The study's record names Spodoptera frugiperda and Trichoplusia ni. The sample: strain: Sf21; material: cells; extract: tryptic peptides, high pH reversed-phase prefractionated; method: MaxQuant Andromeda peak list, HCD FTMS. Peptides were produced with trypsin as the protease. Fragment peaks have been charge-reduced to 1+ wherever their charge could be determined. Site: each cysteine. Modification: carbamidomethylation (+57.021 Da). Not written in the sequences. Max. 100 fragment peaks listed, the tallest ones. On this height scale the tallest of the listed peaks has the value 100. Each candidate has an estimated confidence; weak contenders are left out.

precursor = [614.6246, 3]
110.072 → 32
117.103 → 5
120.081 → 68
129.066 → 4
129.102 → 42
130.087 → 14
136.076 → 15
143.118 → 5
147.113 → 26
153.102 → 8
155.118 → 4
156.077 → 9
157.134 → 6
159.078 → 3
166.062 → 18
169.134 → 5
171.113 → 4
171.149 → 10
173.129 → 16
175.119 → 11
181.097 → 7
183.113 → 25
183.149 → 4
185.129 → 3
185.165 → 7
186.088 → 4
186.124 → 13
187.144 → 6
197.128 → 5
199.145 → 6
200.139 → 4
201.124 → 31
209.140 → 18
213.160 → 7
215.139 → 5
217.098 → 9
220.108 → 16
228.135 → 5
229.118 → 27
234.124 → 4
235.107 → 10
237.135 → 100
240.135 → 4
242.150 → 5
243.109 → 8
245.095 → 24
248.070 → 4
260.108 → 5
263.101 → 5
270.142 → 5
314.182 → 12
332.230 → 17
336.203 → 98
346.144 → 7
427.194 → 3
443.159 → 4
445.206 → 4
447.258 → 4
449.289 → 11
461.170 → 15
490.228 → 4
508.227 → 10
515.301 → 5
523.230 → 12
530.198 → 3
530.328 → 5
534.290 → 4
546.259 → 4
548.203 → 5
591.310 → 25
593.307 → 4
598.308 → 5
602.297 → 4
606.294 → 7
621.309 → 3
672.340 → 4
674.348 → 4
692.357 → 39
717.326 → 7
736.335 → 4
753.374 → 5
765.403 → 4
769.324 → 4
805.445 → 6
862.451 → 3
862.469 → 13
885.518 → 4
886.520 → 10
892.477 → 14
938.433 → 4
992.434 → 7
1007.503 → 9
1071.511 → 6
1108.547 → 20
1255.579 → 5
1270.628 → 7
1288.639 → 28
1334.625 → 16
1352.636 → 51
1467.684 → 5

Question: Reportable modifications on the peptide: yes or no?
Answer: Yes; oxidation on M6.

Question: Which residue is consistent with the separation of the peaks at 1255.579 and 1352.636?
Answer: Subtraction gives 97.057, which matches the residue mass of proline (P) (97.053).

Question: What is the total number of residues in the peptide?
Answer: It contains 17 residues.

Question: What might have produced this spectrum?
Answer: LDFNPM[+15.9949]TDSLTGSDGKK (near certain, 99%)

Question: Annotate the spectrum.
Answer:
- 147.113: y1
- 332.230: y3
- 447.258: y4
- 534.290: y5
- 591.310: y6
- 692.357: y7
- 805.445: y8
- 892.477: y9
- 1007.503: y10
- 1108.547: y11
- 1255.579: y12
- 1352.636: y13
- 229.118: b2
- 490.228: b4
- 129.102: y1-H2O
- 130.087: y1-NH3
- 674.348: y7-H2O
- 546.259: y11-NH3²⁺
- 1288.639: y13-CH4SO
- 1334.625: y13-H2O
- 201.124: a2
- 346.144: int PM[+15.9949]T
- 461.170: int PM[+15.9949]TD
- 548.203: int PM[+15.9949]TDS
- 120.081: immonium F